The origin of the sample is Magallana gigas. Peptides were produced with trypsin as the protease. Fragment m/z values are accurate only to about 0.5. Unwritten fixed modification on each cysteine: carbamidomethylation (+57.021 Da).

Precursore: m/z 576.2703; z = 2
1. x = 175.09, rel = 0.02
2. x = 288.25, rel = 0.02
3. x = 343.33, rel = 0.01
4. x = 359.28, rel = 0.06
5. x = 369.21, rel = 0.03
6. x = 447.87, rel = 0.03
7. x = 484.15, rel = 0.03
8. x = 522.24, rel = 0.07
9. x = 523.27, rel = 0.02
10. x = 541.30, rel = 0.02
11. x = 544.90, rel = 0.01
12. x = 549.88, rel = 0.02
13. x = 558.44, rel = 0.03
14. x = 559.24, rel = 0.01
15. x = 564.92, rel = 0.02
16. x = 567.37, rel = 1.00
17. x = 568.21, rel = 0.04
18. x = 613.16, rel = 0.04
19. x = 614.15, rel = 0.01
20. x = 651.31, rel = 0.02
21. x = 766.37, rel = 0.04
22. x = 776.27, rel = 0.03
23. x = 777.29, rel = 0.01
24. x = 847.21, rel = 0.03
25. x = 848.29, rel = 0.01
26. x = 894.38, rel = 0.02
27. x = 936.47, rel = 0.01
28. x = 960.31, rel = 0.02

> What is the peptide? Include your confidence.
QEQDEYAIR - almost certain

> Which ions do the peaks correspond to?
y1 175.09; y2 288.25; y3 359.28; y4 522.24; y6 766.37; y7++ 447.87; b3-NH3 369.21; b4-NH3 484.15; b5-NH3 613.16; b6-NH3 776.27; b7-NH3 847.21; precursor-H2O++ 567.37; y4 isotope 523.27; b5-NH3 isotope 614.15; b6-NH3 isotope 777.29; b7-NH3 isotope 848.29

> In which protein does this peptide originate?
acetyl-CoA C-acetyltransferase (CGI_10008443, K1QD23), residues 205 to 213; number of other genes with the same peptide: 4.

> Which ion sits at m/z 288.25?
m/z: 288.25 | Ion: y2 | Description: the last 2 residues (IR), charge 1+

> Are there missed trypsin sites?
None present.

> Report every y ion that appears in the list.
y1, y2, y3, y4, y6 and y7.